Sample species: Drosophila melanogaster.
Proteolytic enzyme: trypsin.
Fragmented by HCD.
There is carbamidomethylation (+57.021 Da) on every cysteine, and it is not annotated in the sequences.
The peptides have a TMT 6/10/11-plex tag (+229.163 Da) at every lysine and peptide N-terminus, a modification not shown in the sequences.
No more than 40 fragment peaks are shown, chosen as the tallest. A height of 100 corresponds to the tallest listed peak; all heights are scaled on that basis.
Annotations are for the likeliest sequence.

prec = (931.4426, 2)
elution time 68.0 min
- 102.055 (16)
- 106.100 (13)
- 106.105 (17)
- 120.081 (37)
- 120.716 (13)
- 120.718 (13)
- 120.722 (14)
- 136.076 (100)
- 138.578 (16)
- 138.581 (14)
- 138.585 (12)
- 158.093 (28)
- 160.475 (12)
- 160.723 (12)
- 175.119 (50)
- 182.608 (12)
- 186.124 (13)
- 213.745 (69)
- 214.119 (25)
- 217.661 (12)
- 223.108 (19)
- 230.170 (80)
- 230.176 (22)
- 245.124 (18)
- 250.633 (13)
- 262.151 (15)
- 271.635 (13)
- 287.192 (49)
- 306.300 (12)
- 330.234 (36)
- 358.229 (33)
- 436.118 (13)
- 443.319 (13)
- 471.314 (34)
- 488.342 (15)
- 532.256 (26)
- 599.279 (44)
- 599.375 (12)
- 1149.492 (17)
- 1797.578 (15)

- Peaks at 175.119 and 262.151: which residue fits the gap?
  Spacing 87.032 -> serine (S), residue mass 87.032.

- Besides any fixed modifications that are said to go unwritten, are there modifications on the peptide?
  No, none.

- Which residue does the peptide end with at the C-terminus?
  Arginine [R].

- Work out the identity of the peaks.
  175.119 is y1 +R | 262.151 is y2 +S | 599.279 is y5 +SSY | 287.192 is b1 +G | 358.229 is b2 +A | 471.314 is b3 +L | 599.375 is b4 +Q | 158.093 is y1-NH3 | 245.124 is y2-NH3 | 330.234 is a2 | 443.319 is a3 | 102.055 is imm(E) | 120.081 is imm(F) | 136.076 is imm(Y) | 230.170 is whole tag

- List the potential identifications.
  - GALQDGTEFDSSYSR (confidence 99%)

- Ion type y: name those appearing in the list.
  y1, y2 and y5.

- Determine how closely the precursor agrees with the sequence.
  m/z calculated: 931.4419. Resulting error: +0.7 ppm.

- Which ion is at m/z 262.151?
  The m/z 262.151 peak is y2, meaning the last 2 residues (SR), charge 1+.